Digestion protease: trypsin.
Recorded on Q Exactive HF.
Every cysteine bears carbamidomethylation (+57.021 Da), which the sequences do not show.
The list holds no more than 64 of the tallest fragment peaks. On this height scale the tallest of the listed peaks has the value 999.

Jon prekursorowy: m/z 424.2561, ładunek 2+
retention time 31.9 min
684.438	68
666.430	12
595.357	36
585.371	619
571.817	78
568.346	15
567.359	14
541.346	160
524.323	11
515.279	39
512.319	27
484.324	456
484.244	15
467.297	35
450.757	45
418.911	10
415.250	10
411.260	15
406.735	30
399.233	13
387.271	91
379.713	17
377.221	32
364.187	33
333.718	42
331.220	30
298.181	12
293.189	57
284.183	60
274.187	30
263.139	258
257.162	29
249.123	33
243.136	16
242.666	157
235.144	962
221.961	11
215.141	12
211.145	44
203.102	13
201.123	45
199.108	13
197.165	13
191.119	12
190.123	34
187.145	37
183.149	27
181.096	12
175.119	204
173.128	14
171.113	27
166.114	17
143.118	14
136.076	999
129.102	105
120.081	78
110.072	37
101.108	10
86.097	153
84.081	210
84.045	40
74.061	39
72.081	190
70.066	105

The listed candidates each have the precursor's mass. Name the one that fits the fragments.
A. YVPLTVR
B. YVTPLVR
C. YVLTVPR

(B)
Totals of matched b and y ions: 6 for A, 10 for B and 5 for C.

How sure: 99%
Explained peaks: y(1) = 175.119; y(2) = 274.187; y(3) = 387.271; y(4) = 484.324; y(4)²⁺ = 242.666; y(5) = 585.371; y(5)²⁺ = 293.189; y(6) = 684.438; b(2) = 263.139; b(3) = 364.187; y(2)-NH3 = 257.162; y(4)-NH3 = 467.297; y(5)-H2O = 567.359; y(5)-NH3 = 568.346; y(5)-H2O²⁺ = 284.183; y(6)-H2O = 666.430; y(6)-H2O²⁺ = 333.718; a(2) = 235.144; precursor-H2O²⁺ = 415.250; int. TP-CO = 171.113; int. VT-CO = 173.128; int. TP-H2O = 181.096; int. PL-CO = 183.149; int. TP = 199.108; int. VT = 201.123; int. PL = 211.145; int. VTPL = 411.260; imm. P = 70.066; imm. V = 72.081; imm. T = 74.061; imm. L/I = 86.097; imm. Y = 136.076